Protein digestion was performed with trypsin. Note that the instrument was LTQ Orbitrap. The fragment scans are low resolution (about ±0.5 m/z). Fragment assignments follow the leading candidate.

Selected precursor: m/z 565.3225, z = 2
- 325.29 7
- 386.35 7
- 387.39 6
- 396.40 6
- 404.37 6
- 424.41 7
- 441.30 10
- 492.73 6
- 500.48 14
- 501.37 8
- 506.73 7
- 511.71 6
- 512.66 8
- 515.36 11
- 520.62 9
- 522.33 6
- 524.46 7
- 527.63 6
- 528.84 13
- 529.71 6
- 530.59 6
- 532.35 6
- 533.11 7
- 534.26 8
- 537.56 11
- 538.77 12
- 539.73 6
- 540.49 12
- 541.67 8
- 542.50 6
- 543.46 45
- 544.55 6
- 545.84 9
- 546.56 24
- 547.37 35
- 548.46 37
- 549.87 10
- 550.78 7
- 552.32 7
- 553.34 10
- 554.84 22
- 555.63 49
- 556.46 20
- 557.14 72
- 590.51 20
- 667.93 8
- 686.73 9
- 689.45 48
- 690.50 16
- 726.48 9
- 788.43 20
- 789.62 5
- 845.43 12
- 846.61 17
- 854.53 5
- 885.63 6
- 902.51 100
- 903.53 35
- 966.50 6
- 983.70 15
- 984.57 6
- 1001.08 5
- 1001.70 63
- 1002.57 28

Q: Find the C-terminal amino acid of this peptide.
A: That is lysine (K).

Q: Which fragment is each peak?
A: y3 +QEK = 404.37 | y4 +E[Carbamidomethyl] = 590.51 | y5 +V = 689.45 | y6 +V = 788.43 | y7 +N = 902.51 | y8 +V = 1001.70 | b4 = 441.30 | b5 +V = 540.49 | b6 +E[Carbamidomethyl] = 726.48 | b7 +Q = 854.53 | b8 +E = 983.70 | y7-NH3 = 885.63 | b3-NH3 = 325.29 | b4-NH3 = 424.41 | b5-H2O = 522.33 | b8-NH3 = 966.50 | y5 M+1 = 690.50 | y6 M+1 = 789.62 | y7 M+1 = 903.53 | y8 M+1 = 1002.57

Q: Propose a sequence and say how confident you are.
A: {"KVNVVE[Carbamidomethyl]QEK": "good, 90%"}

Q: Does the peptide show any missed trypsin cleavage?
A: No cut occurred after K1, so the count is 1.

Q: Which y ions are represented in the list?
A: y3, y4, y5, y6, y7 and y8.

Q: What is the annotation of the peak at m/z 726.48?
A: That's b6 at m/z 726.48, in other words the first 6 residues (KVNVVE), charge 1+.